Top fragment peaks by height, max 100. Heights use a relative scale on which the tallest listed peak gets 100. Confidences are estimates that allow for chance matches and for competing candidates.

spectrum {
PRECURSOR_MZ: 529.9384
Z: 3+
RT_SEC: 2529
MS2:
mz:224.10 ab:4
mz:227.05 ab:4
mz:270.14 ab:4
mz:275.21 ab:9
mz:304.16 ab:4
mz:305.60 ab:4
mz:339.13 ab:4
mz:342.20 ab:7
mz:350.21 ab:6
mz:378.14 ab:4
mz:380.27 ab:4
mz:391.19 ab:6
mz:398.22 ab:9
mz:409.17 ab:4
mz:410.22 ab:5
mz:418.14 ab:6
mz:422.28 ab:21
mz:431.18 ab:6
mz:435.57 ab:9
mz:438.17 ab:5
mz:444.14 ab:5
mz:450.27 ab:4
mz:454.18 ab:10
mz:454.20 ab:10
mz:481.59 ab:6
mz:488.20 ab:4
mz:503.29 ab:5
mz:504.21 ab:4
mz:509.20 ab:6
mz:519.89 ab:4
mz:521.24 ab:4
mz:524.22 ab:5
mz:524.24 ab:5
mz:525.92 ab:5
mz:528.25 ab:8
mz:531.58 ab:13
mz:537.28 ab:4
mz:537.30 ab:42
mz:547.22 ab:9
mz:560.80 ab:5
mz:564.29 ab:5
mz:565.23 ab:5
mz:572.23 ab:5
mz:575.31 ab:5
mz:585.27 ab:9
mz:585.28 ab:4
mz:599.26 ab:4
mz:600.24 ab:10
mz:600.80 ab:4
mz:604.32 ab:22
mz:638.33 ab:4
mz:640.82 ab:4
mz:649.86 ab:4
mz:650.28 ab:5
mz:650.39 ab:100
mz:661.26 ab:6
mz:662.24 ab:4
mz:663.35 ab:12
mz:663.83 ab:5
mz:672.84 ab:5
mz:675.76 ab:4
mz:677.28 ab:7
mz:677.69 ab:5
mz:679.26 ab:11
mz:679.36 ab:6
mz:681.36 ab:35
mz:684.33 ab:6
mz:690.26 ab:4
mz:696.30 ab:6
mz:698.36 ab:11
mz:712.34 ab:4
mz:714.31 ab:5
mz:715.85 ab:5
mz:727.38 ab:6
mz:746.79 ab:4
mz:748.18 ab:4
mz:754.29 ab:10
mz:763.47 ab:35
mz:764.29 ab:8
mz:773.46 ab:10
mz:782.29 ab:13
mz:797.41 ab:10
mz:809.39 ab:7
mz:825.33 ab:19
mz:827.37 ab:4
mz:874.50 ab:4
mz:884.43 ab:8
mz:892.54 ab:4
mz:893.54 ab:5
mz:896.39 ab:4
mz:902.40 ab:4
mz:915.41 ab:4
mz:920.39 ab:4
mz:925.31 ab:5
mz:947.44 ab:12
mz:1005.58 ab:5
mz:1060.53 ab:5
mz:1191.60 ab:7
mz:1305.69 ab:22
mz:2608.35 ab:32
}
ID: EPGPSDNQLIDFKK
Confidence: 50%
Next best: EPGPSDNQILDFKK [50%]
The sequence fits with Ile and with Leu.
Measured neutral mass: 1586.793 Da
Matched peaks (top candidate):
275.21  y2
422.28  y3
537.30  y4
650.39  y5
763.47  y6
1005.58  y8
503.29  y8^2
560.80  y9^2
604.32  y10^2
435.57  y11^3
681.36  y12^2
825.33  b8
874.50  y7-NH3
672.84  y12-NH3^2
565.23  b6-H2O
679.26  b7-H2O
712.34  b13-H2O^2
342.20  internal LID
454.20  internal PGPSD

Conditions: Organism: Adineta vaga. Experimental condition: material: whole animal soluble protein extract. Peptides were generated by digestion with trypsin. The instrument in this experiment was timsTOF Pro.